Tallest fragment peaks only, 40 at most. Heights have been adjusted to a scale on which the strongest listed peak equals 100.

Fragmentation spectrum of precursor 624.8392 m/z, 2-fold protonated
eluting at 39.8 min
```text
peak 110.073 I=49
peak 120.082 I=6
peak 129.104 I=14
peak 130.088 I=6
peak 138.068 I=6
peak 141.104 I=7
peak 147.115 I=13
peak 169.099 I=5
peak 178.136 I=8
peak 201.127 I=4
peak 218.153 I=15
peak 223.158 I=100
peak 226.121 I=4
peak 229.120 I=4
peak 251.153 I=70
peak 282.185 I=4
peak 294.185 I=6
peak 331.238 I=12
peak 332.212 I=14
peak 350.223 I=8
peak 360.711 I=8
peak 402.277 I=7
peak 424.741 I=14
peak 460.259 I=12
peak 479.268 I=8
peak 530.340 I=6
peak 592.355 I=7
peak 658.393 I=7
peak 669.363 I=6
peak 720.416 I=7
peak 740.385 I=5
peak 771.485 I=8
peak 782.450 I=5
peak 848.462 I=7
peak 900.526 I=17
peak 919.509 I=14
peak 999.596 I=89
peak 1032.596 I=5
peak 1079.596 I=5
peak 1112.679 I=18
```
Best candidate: KELETAMLDAK 0.60
Measured neutral mass: 1247.664 Da
Annotated peaks: 130.088 -> y1-NH3; 147.115 -> y1; 201.127 -> y2-NH3; 218.153 -> y2

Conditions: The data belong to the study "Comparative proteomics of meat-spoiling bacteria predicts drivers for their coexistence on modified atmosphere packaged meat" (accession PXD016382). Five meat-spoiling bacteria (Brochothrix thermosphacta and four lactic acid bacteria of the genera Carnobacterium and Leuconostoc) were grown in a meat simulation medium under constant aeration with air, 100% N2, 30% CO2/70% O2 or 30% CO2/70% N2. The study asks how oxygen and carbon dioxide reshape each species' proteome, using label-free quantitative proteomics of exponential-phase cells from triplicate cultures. Sample details: material: bacterial cells; medium: meat simulation medium; time: exponential growth phase. The enzyme used for digestion was trypsin. Fragmentation: HCD; instrument: Q Exactive HF-X.